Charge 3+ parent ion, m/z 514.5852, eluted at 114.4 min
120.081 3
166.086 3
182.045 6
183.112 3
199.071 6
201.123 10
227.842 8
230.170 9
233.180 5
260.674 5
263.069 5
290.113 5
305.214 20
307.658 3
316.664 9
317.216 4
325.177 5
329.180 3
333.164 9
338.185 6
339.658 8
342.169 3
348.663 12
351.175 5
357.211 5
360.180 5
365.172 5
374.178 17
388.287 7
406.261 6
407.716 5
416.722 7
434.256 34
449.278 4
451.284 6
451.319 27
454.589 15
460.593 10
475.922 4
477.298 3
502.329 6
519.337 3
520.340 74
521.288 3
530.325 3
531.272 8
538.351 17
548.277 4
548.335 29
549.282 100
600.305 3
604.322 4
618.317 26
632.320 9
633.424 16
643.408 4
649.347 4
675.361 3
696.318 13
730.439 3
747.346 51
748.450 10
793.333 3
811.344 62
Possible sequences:
- [+304.2071]-EDM[+15.9949]DIS[+79.9663]K[+304.2071] (99%)
Formula: C49[13C]14H107N10[15N]4O25PS
Calculated mass: 1540.7341 Da
Precursor error: -0.2 ppm
Matched intensity: 62%
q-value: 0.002
Taxon: Homo sapiens
Precursor neutral mass: 1540.734 Da
Stretches of unproven order: none
Matched peaks: 451.319 y1; 618.317 y2; 434.256 b1; 549.282 b2; 696.318 b3; 811.344 b4; 520.340 y2-H3PO4; 600.305 y2-H2O; 260.674 y2-H3PO4++; 633.424 y3-H3PO4; 317.216 y3-H3PO4++; 748.450 y4-H3PO4; 531.272 b2-H2O; 632.320 b3-CH4SO; 747.346 b4-CH4SO; 793.333 b4-H2O; 406.261 a1; 521.288 a2; 263.069 int DM[+15.9949]; 305.214 cleaved tag

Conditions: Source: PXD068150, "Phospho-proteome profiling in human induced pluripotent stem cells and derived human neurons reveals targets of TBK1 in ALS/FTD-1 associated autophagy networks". In terms of species, the sample is from Homo sapiens. Cell pellets lysed in guanidine HCl, reduced, alkylated, LysC/trypsin digested, TMTpro 18-plex labelled and pooled; TiO2 phosphopeptide enrichment with flow-through kept; high-pH reversed-phase fractionation; Orbitrap LC-MS/MS with HCD MS2. Sample conditions: method: TMTpro 18-plex, Orbitrap HCD MS2. The proteins had been digested by trypsin. The fragmentation method was HCD.